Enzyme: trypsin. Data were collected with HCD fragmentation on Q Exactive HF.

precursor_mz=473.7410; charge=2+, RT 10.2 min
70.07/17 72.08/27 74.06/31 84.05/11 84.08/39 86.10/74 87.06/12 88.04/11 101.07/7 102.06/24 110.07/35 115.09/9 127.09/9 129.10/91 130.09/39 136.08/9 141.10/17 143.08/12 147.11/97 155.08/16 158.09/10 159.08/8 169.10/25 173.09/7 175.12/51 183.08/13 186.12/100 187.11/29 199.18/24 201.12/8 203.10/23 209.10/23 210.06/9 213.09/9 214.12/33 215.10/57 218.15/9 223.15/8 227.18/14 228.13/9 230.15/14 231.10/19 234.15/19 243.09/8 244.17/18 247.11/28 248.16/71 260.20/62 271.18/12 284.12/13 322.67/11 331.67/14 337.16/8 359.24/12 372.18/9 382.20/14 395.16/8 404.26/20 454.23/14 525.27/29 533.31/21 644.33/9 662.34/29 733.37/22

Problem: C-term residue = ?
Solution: Lysine, symbol K.

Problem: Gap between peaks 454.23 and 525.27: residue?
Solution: Gap of 71.04 observed, consistent with residue mass 71.04 for alanine (A).

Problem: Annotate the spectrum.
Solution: y(1) +K at 147.11, y(2) +S at 234.15, y(4) +GY at 454.23, y(5) +A at 525.27, y(6)++ +H at 331.67, y(7) +A at 733.37, b(2) +NV at 214.12, y(1)-H2O at 129.10, y(1)-NH3 at 130.09, a(1) at 87.06, a(2) at 186.12, internal AHAG at 337.16, imm(V) at 72.08, imm(K-NH3) at 84.08, imm(H) at 110.07, imm(Y) at 136.08

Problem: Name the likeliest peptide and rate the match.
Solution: NVAHAGYSK
Chance of being right: 99%

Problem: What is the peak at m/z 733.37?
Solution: The annotation at m/z 733.37 is y(7), which stands for the last 7 residues (AHAGYSK), charge 1+.